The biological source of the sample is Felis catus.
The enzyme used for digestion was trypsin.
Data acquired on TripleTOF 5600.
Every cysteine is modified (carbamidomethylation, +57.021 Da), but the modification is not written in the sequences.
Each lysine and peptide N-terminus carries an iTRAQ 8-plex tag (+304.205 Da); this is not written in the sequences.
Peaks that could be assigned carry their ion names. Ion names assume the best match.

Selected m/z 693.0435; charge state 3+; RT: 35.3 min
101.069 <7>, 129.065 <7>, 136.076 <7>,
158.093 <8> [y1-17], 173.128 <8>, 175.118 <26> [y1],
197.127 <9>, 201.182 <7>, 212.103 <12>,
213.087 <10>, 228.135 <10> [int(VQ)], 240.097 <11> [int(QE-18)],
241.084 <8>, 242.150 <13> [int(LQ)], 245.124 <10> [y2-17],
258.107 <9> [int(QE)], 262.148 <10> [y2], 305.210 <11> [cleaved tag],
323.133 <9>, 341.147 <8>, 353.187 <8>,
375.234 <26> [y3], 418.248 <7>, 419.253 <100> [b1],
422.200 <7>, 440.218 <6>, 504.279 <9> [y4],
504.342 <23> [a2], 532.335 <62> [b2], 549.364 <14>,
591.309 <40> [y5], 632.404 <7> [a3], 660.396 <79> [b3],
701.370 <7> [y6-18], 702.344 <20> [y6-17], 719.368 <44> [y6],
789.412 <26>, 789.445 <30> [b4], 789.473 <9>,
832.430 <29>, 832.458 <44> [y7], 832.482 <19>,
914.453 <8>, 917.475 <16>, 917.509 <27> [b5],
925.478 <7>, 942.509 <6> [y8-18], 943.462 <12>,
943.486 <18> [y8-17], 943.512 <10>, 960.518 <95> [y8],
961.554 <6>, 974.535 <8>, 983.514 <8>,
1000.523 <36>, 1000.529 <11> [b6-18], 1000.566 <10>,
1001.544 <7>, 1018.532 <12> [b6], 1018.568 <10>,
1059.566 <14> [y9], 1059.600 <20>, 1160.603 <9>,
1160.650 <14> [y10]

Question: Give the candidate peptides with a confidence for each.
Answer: NLQEQTVQLQSELSR
Certainty: very high

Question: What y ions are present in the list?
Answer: y1, y2, y3, y4, y5, y6, y7, y8, y9 and y10.

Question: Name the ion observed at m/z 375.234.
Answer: m/z 375.234 is y3: the last 3 residues (LSR), charge 1+.